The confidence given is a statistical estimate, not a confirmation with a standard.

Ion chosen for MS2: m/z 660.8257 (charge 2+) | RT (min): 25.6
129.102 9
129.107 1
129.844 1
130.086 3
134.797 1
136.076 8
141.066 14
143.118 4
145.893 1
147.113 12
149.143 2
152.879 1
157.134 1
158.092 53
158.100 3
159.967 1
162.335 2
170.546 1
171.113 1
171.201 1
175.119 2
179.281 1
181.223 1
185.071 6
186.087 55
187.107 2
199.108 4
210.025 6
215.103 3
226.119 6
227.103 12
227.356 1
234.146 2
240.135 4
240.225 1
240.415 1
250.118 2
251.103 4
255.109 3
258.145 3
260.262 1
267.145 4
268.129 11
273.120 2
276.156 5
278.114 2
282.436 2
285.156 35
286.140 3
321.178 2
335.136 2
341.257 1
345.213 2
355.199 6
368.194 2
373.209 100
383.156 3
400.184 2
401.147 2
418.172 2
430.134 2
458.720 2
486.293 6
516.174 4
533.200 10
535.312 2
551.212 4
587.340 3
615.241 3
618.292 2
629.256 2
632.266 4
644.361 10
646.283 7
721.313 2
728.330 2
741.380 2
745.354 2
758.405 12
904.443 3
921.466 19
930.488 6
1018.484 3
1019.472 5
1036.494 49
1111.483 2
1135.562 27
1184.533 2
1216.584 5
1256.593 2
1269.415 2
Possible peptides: {"NAVDYNGTIPEK": "99%"}
PTMs: none
Calculated monoisotopic mass: 1319.6357 Da
Precursor error: +0.8 ppm
Cleavages seen: 10 of 11
Protein match: Candidate alpha,alpha-trehalase Glycoside hydrolase family 37 (Fjoh_1262, A5FKH1)
Protein positions: 549-560
Annotation:
- 129.102: y1-18
- 130.086: y1-17
- 136.076: imm. Y
- 143.118: internal AV-28
- 147.113: y1
- 158.092: a2
- 171.113: internal AV
- 186.087: b2
- 187.107: internal VD-28
- 199.108: internal PE-28
- 215.103: internal VD
- 227.103: internal PE
- 250.118: internal YN-28
- 255.109: internal NGT-18
- 258.145: y2-18
- 267.145: b3-18
- 268.129: b3-17
- 273.120: internal NGT
- 276.156: y2
- 278.114: internal YN
- 285.156: b3
- 286.140: internal AVD
- 335.136: internal YNG
- 355.199: y3-18
- 373.209: y3
- 383.156: b4-17
- 400.184: b4
- 486.293: y4
- 587.340: y5
- 644.361: y6
- 741.380: y7-17
- 758.405: y7
- 904.443: y8-17
- 921.466: y8
- 1018.484: y9-18
- 1019.472: y9-17
- 1036.494: y9
- 1135.562: y10

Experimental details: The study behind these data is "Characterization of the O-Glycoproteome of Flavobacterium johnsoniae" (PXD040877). Species of origin: Flavobacterium johnsoniae UW101. Conditions of this sample: strain: UW101; extract: SDS-PAGE gel bands, trypsin digest. Digestion enzyme: trypsin. What were the spectra measured on? Orbitrap Fusion Lumos.